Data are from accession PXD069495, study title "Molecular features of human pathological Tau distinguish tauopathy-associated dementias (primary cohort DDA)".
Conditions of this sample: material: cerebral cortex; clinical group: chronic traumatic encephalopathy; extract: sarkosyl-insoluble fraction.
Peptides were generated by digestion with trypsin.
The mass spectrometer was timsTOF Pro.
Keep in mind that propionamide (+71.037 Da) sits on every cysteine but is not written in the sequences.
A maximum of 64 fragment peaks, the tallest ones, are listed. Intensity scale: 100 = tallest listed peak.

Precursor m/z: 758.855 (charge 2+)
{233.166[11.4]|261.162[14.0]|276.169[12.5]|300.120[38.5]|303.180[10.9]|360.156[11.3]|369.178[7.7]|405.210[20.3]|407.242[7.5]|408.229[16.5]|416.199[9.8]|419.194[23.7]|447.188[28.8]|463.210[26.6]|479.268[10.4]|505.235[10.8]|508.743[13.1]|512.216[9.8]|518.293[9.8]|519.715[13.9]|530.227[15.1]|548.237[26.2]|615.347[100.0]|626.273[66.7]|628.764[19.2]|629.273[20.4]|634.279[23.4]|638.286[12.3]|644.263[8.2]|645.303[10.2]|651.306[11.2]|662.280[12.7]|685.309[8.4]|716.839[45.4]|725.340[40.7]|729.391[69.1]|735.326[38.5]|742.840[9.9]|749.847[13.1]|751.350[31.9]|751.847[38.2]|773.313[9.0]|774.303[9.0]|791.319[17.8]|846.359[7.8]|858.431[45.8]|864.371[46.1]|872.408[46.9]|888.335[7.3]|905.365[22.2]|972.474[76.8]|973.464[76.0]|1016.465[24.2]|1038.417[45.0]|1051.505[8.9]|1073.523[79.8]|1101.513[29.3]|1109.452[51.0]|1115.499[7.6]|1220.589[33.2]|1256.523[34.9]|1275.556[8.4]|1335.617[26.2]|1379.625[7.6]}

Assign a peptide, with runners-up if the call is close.
FLFACETESDQR
Assignment confidence: fairly confident

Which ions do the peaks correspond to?
a2 233.166
b2 261.162
y2 303.180
b3 408.229
b4 479.268
y4 505.235
y8^2+ 519.715
y10^2+ 628.764
y5 634.279
y11^2+ 685.309
y6 735.326
precursor-H2O^2+ 749.847
y7-H2O 846.359
y7 864.371
y8 1038.417
y9 1109.452
y10 1256.523

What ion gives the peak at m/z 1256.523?
The peak at m/z 1256.523 belongs to y10, i.e. the last 10 residues (FACETESDQR), charge 1+.

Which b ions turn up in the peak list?
b2, b3 and b4.